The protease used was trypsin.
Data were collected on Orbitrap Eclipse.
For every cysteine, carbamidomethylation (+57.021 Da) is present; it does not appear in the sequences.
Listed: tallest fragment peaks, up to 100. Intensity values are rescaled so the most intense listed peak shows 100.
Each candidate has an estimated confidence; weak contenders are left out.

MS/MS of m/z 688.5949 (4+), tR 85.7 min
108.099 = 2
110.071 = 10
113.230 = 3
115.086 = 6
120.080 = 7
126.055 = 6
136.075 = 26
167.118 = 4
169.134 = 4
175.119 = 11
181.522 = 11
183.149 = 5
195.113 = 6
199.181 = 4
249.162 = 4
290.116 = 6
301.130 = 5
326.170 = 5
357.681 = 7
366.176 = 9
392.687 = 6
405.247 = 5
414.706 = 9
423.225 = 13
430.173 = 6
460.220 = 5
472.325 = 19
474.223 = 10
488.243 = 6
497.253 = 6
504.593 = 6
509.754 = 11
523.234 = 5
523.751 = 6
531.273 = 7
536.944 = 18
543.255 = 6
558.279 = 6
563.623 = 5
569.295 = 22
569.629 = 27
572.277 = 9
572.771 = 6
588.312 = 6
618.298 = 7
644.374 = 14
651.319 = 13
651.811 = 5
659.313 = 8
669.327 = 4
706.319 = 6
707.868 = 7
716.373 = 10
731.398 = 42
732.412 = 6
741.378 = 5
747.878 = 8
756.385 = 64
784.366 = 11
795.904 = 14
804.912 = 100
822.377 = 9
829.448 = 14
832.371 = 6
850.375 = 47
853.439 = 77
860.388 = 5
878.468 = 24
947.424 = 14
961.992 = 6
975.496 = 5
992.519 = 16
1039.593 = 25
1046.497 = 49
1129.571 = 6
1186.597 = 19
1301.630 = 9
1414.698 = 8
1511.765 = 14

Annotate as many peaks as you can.
y1 175.119; y4 472.325; y6 644.374; y7 731.398; y8 878.468; y9 992.519; y10 1129.571; y11 1186.597; y12 1301.630; y12++ 651.319; y13 1414.698; y14 1511.765; y14++ 756.385; y14+++ 504.593; y15++ 804.912; y15+++ 536.944; y16++ 853.439; y16+++ 569.295; b7 850.375; b8 947.424; b8++ 474.223; b9 1046.497; b9++ 523.751; b10++ 572.277; b12++ 669.327; b22+++ 784.366; y9-NH3 975.496; y14-NH3++ 747.878; y15-H2O++ 795.904; b3-H2O 290.116; b7-H2O 832.371; a7 822.377; int(PP-CO) 167.118; int(PP) 195.113; int(HY) 301.130; int(PLD) 326.170; int(PPPL) 405.247; int(PPLD) 423.225; int(EHY) 430.173; int(HYPV) 497.253; int(YLEH) 543.255; immonium H 110.071; immonium F 120.080; immonium Y 136.075; y16+++ iso1 569.629

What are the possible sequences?
GSYLEHYPVPPPLDGHNFSGDALLR
Match confidence: 99%

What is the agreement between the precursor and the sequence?
Taking 688.5936 as the calculated m/z, the error equals +1.9 ppm.

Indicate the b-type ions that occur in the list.
b7, b8, b9, b10, b12 and b22.

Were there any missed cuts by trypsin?
None.